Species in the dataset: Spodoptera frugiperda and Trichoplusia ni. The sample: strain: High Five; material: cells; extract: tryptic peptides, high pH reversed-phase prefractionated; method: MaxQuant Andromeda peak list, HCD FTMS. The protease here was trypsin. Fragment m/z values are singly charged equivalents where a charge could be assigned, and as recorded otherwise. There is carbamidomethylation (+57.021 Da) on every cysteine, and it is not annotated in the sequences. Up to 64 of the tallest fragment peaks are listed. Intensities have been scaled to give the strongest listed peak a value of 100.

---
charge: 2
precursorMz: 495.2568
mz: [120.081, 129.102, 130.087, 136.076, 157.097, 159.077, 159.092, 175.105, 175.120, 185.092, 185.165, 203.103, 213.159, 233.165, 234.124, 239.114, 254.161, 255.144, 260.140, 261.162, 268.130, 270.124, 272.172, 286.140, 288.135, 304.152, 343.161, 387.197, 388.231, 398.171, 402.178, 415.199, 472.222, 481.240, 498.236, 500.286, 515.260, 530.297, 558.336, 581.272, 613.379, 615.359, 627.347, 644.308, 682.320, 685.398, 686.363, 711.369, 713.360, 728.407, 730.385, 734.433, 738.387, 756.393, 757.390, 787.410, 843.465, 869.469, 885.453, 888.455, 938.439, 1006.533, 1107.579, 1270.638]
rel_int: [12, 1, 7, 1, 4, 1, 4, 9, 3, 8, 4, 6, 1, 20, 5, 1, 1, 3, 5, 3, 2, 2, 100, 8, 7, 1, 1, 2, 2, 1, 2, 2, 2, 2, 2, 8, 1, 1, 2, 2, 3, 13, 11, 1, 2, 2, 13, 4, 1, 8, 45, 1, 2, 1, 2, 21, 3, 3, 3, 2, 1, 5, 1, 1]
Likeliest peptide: TTTWIDPR
Estimated probability: 99%
Could also be: -
Elemental formula: C44H68N12O14; Monoisotopic mass: 988.4978 Da; Precursor error: +1.3 ppm; Matched intensity: 52%; Bond coverage: 7 of 7; Stretches of unproven order: none
Peaks accounted for: 159.092: imm(W), 175.105: a2, 175.120: y1, 185.092: b2-18, 203.103: b2, 254.161: y2-18, 255.144: y2-17, 260.140: int. TW-28, 270.124: int. TW-18, 272.172: y2, 286.140: b3-18, 288.135: int. TW, 304.152: b3, 387.197: y3, 415.199: int. WID, 472.222: b4-18, 500.286: y4, 686.363: y5, 787.410: y6, 888.455: y7